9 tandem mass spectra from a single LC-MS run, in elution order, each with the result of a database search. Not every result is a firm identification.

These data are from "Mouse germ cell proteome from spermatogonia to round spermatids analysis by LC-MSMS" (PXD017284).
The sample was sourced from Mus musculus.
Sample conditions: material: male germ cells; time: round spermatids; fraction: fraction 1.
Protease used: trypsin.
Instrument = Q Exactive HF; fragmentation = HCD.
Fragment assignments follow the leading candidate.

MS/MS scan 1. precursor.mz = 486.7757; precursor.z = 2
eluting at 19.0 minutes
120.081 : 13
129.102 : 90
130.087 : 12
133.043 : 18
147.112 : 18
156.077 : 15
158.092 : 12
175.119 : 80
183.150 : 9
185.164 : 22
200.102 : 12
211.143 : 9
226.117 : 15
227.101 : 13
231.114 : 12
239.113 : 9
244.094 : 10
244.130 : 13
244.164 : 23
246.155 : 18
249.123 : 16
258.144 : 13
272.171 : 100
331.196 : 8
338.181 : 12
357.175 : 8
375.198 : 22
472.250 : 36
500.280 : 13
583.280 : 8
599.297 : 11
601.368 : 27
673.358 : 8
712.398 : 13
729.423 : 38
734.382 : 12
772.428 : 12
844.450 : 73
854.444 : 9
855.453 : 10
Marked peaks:
ion	m/z
y1+	175.12
y7+	844.45
y6+	729.42
y5+	601.37
y3+	375.20
b2-H2O+	226.12
b2-NH3+	227.10
b2+	244.13
y6-NH3+	712.40
y1-NH3+	158.09
internal DQL	357.18
Proposed sequence: KDQLLAER (99%)
Precursor error: -3.2 ppm
Measured neutral mass: 971.537 Da
Stretches of unproven order: A6-E7

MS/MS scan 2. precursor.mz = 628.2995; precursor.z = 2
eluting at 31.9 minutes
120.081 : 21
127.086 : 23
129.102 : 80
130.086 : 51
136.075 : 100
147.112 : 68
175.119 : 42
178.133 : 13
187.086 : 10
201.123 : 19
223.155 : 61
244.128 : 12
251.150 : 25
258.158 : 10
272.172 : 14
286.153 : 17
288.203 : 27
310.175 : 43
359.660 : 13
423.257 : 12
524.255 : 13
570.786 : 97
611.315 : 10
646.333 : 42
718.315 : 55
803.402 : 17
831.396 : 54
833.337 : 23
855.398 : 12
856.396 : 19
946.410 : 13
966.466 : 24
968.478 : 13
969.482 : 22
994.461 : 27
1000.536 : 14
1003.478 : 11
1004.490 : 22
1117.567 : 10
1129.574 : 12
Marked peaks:
ion	m/z
Imm-Y	136.08
y9++	570.79
y1-H2O+	129.10
y1+	147.11
internal PGRDYE	718.32
y1-NH3+	130.09
y2+	310.18
b7+	833.34
y7-H2O+	968.48
b8+	946.41
y3+	423.26
Proposed sequence: DPGRDYELYK (90%)
Precursor error: -2.9 ppm
Measured neutral mass: 1254.584 Da
Stretches of unproven order: P2-E7

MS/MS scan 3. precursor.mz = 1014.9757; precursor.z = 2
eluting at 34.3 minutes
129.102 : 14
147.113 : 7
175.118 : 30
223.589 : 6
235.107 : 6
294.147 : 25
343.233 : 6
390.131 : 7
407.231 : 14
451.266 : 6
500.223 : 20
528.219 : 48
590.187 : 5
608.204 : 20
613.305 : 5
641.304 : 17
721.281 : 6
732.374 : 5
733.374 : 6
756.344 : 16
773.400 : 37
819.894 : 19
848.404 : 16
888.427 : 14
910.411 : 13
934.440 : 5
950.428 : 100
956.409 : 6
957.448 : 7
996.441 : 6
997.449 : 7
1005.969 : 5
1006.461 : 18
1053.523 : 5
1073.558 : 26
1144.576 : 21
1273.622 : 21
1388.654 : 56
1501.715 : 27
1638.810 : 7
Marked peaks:
ion	m/z
y12+	1388.65
b4+	528.22
y6+	773.40
y1+	175.12
y13+	1501.72
y9+	1073.56
y11+	1273.62
y10+	1144.58
a4+	500.22
y14++	819.89
parent-NH3++	1006.46
b5+	641.30
b6+	756.34
y7+	888.43
y14+	1638.81
y16++	957.45
a2+	235.11
b8+	956.41
y3+	451.27
a5+	613.31
parent-H2O++	1005.97
Proposed sequence: DFQHIDEAGKDQGHYIR (99%)
Precursor error: -4.0 ppm
Measured neutral mass: 2027.937 Da
Stretches of unproven order: F2-Q3, G9-K10, Q12-H14, Y15-I16

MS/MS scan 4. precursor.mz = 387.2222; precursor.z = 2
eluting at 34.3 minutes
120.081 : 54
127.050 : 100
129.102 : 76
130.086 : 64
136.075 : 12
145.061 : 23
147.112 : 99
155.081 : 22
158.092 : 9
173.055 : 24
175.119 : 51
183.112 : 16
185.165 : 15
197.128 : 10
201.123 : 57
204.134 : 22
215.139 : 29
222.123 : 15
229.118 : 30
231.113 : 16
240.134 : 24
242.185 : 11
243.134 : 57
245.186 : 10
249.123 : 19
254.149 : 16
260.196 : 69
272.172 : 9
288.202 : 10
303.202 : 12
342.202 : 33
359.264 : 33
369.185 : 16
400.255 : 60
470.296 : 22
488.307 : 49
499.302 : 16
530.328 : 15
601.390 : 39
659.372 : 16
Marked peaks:
ion	m/z
y1+	147.11
y1-H2O+	129.10
y2+	260.20
y1-NH3+	130.09
y4+	488.31
y5+	601.39
y3+	359.26
internal LEV	342.20
b2+	173.06
a2+	145.06
y4-H2O+	470.30
y2-H2O+	242.19
Proposed sequence: GDLEVLK (99%)
Precursor error: -4.2 ppm
Measured neutral mass: 772.430 Da
Stretches of unproven order: G1-D2

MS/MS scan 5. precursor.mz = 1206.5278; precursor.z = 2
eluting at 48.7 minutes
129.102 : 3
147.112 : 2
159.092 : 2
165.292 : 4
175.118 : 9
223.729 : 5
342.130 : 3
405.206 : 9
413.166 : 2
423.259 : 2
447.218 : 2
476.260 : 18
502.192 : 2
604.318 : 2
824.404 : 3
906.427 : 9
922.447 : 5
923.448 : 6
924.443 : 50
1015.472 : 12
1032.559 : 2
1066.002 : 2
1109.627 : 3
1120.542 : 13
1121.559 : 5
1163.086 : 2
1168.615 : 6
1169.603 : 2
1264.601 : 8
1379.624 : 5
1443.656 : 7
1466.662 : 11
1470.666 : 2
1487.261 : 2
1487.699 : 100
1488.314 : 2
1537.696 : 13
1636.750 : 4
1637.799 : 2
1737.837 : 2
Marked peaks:
ion	m/z
y4+	476.26
y10+	1120.54
y15+	1537.70
y14+	1466.66
y1+	175.12
y12+	1264.60
y13+	1379.62
y7+	824.40
y5+	604.32
Proposed sequence: ADGAMDNTVASDGSPAQGYQPGFR (90%)
Precursor error: -1.6 ppm
Measured neutral mass: 2411.041 Da
Stretches of unproven order: A1-V9, G13-S14, P15-Q17, G18-Y19, P21-F23

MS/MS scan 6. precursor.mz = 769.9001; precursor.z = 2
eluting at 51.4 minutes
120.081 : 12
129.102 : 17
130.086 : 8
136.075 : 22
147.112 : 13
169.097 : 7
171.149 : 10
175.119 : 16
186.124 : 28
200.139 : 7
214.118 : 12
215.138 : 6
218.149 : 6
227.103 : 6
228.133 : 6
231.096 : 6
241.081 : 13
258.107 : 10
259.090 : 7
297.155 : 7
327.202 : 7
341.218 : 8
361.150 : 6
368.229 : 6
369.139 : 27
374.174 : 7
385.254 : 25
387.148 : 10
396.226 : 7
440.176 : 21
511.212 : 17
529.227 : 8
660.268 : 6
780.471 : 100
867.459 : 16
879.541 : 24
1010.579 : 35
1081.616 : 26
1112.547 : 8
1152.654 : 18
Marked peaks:
ion	m/z
y7+	780.47
y9+	1010.58
b3-H2O+	369.14
y10+	1081.62
y3+	385.25
y8+	879.54
b4-H2O+	440.18
y11+	1152.65
b5-H2O+	511.21
y1+	175.12
b2-H2O+	241.08
internal EQ	258.11
b3+	387.15
b5+	529.23
internal PQA	297.16
internal VPQA	396.23
b2+	259.09
a2+	231.10
b6+	660.27
y3-NH3+	368.23
Proposed sequence: EEQAAMVPQAVPLR (99%)
Precursor error: -4.3 ppm
Measured neutral mass: 1537.786 Da
Stretches of unproven order: P8-V11, P12-L13

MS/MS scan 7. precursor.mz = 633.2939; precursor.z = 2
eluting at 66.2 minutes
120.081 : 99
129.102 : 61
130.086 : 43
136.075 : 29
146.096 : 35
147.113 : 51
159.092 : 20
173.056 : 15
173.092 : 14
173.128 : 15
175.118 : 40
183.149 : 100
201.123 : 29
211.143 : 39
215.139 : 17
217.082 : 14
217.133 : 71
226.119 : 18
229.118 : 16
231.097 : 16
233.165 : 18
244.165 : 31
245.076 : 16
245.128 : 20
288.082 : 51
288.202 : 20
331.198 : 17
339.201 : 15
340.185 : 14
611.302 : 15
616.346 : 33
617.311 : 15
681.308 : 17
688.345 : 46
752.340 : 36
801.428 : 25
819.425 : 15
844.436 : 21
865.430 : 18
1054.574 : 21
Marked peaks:
ion	m/z
b3+	288.08
y6-CH4SO+	688.35
y6+	752.34
y7-CH4SO+	801.43
y2+	288.20
y7+	865.43
y5+	681.31
b2+	173.06
Proposed sequence: GDDLLAMM[Oxidation]DRL (50%); alternatively GDDLLAM[Oxidation]MDRL (40%)
Localization is not certain.
Measured neutral mass: 1264.573 Da

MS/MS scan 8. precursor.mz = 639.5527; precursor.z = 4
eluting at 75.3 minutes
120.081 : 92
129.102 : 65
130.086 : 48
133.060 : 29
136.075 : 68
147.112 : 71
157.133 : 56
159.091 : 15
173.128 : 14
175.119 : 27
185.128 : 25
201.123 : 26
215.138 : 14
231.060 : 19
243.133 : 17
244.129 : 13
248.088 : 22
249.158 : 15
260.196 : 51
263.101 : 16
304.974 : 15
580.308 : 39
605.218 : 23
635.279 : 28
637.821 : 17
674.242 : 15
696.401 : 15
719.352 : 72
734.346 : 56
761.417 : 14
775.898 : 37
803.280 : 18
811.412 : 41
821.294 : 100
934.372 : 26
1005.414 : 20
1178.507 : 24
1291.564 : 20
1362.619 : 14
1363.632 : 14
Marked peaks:
ion	m/z
b7+	821.29
y11++	719.35
y1+	147.11
Imm-Y	136.08
y1-H2O+	129.10
internal IA-CO	157.13
y2+	260.20
y1-NH3+	130.09
y13++	811.41
y9++	580.31
y12++	775.90
b8+	934.37
internal IA	185.13
b5+	605.22
b9+	1005.41
internal DD	231.06
b7-H2O+	803.28
internal EI	243.13
y10++	637.82
b6-H2O+	674.24
Imm-W	159.09
internal EI-CO	215.14
b2+	244.13
Proposed sequence: KDDMDSEIAIYDGRWEIEELK (99%)
Precursor error: -3.1 ppm
Measured neutral mass: 2554.182 Da
Stretches of unproven order: K1-D2, D3-D5, S6-E7, G13-E19

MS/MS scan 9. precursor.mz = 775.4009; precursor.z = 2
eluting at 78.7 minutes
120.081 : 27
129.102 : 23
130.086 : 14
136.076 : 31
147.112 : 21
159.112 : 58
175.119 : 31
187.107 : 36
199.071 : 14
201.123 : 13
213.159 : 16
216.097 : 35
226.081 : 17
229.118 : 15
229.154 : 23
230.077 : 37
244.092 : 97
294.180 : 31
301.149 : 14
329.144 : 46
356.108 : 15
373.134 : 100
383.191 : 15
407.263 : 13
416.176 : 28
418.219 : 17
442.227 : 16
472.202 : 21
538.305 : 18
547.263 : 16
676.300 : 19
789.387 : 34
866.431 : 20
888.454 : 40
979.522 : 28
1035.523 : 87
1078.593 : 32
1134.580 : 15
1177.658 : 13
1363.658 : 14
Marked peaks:
ion	m/z
b3+	373.13
b2+	244.09
internal NDV	329.14
internal ND	230.08
a2+	216.10
y9+	1078.59
y2+	294.18
y8+	979.52
Imm-F	120.08
y1-H2O+	129.10
b4+	472.20
y1+	147.11
y4+	538.31
b2-H2O+	226.08
internal VL	213.16
internal VLND	442.23
b3-NH3+	356.11
internal EV	229.12
y1-NH3+	130.09
y3+	407.26
y10+	1177.66
internal EV-CO	201.12
Proposed sequence: NEEVVLNDVMIFK (99%)
Precursor error: +0.9 ppm
Measured neutral mass: 1548.787 Da
Stretches of unproven order: N1-E2, L6-V9